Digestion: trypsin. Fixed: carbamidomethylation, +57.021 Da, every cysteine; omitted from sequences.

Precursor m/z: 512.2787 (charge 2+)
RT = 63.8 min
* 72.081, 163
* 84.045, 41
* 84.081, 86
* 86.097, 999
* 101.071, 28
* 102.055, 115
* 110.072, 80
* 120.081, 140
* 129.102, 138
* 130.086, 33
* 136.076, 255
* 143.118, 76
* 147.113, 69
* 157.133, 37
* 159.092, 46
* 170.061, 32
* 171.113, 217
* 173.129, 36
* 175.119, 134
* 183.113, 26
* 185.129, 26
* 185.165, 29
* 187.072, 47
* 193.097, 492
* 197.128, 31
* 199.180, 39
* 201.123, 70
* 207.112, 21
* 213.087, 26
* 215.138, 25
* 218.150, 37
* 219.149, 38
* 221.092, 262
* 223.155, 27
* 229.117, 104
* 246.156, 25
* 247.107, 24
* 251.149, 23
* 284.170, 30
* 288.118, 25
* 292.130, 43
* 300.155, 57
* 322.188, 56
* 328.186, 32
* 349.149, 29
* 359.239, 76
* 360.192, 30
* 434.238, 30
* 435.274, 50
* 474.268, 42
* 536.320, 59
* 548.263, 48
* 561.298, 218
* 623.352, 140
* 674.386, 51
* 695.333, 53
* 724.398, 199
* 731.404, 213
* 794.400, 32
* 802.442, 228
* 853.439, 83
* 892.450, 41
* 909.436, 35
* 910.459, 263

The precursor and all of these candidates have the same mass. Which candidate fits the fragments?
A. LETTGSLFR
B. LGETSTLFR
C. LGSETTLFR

Choose B, LGETSTLFR.

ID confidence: high
Assigned peaks: 84.045 = immonium E-H2O; 86.097 = immonium L/I; 102.055 = immonium E; 120.081 = immonium F; 143.118 = a2; 171.113 = b2; 175.119 = y1; 187.072 = internal GE; 197.128 = internal TL-H2O; 215.138 = internal TL; 288.118 = internal GET; 300.155 = b3; 322.188 = y2; 435.274 = y3; 536.320 = y4; 623.352 = y5; 724.398 = y6; 853.439 = y7; 892.450 = y8-H2O; 910.459 = y8
Another precursor seems to contribute: GYAGLSDLAR/2 at m/z 511.77, with 221.092 = b2; 246.156 = y2; 292.130 = b3; 349.149 = b4; 359.239 = y3; 474.268 = y4; 561.298 = y5; 674.386 = y6; 731.404 = y7; 802.442 = y8